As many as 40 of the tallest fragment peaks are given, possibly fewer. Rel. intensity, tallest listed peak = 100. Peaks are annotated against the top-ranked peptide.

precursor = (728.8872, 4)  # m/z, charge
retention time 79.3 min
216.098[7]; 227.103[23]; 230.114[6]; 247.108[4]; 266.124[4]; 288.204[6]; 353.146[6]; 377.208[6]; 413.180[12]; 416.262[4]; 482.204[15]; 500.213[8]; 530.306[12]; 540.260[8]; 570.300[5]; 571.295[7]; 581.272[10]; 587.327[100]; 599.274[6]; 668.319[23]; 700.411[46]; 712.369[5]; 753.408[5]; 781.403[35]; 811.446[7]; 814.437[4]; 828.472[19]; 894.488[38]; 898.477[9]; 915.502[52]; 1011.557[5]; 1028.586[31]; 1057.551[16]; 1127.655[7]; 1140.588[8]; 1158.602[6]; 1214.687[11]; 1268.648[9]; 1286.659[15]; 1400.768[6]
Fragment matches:
587.33 y5+
915.50 y8+
700.41 y6+
894.49 b8+
781.40 b7+
1028.59 y9+
227.10 int(PE)
668.32 b6+
828.47 y7+
1057.55 b9+
1286.66 b11+
413.18 int(PEW)
530.31 y4+
1214.69 y11+
1268.65 b11-H2O+
898.48 y8-NH3+
1140.59 b10-H2O+
500.21 int(PEWS)
540.26 b5+
216.10 int(SQ)
571.30 b10-NH3++
811.45 y7-NH3+
1127.66 y10+
288.20 y2+
1400.77 y12+
1158.60 b10+
230.11 int(TQ)
570.30 y5-NH3+
753.41 a7+
712.37 int(PEWSVL)
1011.56 y9-NH3+
266.12 int(HQ)
416.26 y3+
Sequences that fit:
* MSALHQIIYTQPEWSVLSQIGNQLR: 99%
Mods: none | Elemental formula: C130H206N36O38S | Theoretical neutral mass: 2911.5014 Da | Precursor error: +6.3 ppm | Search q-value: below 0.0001 | Precursor neutral mass: 2911.520 Da

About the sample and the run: Cleaved with trypsin. The experiment used HCD for fragmentation.